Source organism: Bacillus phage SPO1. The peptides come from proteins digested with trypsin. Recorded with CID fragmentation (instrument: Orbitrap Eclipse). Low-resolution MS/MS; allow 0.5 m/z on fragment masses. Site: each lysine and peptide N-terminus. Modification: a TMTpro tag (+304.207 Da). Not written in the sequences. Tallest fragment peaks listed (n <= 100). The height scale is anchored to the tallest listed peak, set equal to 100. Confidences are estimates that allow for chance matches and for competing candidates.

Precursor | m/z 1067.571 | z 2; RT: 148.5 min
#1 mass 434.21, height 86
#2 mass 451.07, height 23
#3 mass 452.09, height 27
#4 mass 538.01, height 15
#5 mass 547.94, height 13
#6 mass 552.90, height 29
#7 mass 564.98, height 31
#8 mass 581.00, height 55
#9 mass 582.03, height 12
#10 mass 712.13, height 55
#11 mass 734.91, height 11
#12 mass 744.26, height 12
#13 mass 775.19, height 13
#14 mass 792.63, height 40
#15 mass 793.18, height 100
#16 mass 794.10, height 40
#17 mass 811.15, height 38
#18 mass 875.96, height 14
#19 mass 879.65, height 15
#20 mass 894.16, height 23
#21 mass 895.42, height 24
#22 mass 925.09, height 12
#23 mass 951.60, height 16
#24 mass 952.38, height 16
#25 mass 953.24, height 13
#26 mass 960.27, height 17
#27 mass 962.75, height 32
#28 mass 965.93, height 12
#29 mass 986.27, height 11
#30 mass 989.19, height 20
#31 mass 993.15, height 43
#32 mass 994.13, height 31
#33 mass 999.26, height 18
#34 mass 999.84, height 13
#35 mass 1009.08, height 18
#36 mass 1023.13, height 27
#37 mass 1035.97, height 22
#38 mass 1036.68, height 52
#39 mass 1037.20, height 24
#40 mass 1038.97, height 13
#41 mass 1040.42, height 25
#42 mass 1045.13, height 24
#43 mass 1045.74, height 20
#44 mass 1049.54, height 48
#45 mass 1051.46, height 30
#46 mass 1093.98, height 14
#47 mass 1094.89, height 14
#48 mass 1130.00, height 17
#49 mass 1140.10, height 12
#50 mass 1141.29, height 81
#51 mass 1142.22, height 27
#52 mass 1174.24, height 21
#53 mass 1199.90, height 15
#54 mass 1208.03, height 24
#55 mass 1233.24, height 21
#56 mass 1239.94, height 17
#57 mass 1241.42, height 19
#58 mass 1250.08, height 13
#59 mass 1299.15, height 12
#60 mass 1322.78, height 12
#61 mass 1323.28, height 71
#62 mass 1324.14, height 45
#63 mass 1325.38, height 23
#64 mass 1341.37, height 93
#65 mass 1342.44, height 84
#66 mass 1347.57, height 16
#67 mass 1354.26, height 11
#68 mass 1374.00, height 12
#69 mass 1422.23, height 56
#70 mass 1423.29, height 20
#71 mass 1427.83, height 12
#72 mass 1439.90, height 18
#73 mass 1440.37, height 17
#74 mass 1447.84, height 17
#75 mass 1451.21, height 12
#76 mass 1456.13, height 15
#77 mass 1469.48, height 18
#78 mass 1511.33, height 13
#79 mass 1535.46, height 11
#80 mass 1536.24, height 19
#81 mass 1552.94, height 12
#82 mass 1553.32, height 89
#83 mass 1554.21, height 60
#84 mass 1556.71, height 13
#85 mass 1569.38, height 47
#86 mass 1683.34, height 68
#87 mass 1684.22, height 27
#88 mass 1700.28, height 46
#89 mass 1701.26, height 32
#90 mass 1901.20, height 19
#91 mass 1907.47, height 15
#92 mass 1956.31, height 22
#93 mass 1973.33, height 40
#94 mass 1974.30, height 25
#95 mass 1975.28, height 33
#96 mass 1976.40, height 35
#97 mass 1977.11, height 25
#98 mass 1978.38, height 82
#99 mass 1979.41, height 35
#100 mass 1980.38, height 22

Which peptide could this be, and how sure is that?
EFPDTVTNDVFNK
Confidence in the match: 99%

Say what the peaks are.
[(451.07, "y1"), (564.98, "y2"), (712.13, "y3"), (811.15, "y4"), (1040.42, "y6"), (1141.29, "y7"), (1341.37, "y9"), (1553.32, "y11"), (581.00, "b2"), (894.16, "b5"), (993.15, "b6"), (1323.28, "b9"), (1422.23, "b10"), (1569.38, "b11"), (1683.34, "b12"), (547.94, "y2-NH3"), (1023.13, "y6-NH3"), (1535.46, "y11-H2O"), (775.19, "b4-H2O"), (552.90, "a2"), (793.18, "b4 or y4-H2O"), (582.03, "b2 M+1"), (994.13, "b6 M+1"), (1142.22, "y7 M+1"), (1324.14, "b9 M+1"), (1342.44, "y9 M+1"), (1423.29, "b10 M+1"), (1554.21, "y11 M+1"), (1684.22, "b12 M+1")]

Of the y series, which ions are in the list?
y1, y2, y3, y4, y6, y7, y9 and y11.